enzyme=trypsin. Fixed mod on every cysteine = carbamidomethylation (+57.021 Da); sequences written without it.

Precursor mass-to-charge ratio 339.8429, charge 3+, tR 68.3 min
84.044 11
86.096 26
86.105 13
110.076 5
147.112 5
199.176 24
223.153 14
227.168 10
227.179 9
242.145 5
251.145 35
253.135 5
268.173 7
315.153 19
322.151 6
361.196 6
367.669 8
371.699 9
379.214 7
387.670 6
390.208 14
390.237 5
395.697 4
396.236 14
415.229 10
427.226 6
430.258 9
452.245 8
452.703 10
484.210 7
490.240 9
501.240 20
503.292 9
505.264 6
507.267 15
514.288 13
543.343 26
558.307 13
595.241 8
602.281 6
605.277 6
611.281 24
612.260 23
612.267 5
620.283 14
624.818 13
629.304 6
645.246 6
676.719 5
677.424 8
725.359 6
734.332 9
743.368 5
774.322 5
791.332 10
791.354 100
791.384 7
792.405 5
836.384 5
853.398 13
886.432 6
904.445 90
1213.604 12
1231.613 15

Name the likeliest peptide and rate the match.
* ILGNDDKDK (99%)

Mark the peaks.
- immonium L/I, 86.096
- y1, 147.112
- b2, 227.179
- y4 2+, 253.135
- y6 2+, 367.669
- y7-NH3 2+, 387.670
- y3, 390.237
- y4, 505.264
- y5-H2O, 602.281
- y5, 620.283
- y6, 734.332
- y7-NH3, 774.322
- y7, 791.354
- b8-H2O, 853.398
- y8-H2O, 886.432
- y8, 904.445

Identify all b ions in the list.
b2.

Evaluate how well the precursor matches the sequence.
From the calculated m/z, 339.8452, an error of -6.8 ppm follows.

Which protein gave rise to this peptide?
DNA topoisomerase 1 (topA, P55991, Helicobacter pylori), residues 417 to 425.

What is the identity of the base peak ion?
That's y7 at m/z 791.354, in other words the last 7 residues (GNDDKDK), charge 1+.